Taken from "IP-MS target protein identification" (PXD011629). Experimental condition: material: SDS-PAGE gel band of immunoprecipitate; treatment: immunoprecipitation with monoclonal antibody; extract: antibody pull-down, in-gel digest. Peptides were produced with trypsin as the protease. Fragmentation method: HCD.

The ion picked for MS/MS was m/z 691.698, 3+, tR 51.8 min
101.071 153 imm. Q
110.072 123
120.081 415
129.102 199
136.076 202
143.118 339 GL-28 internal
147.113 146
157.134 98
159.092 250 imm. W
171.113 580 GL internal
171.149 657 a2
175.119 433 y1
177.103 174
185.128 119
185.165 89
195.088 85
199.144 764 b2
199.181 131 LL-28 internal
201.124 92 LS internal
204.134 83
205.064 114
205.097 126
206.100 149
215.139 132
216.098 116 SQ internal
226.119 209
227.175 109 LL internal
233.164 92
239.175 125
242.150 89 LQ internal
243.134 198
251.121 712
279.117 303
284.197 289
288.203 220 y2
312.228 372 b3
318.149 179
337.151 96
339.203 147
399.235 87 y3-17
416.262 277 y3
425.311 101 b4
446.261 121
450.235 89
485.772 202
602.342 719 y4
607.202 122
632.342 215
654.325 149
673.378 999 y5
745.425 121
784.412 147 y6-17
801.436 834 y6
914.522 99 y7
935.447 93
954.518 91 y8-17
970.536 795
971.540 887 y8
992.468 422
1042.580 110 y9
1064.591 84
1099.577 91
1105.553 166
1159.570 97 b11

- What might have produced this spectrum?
  VVLLSQEM(ox)DAGLQAWQLR
P(correct): 0.99

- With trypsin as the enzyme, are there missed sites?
  Zero missed sites.

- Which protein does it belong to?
  Large ribosomal subunit protein mL52 (MRPL52, Q86TS9, Homo sapiens), residues 77 to 94.

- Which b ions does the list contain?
  b2, b3, b4 and b11.

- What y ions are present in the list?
  y1, y2, y3, y4, y5, y6, y7, y8 and y9.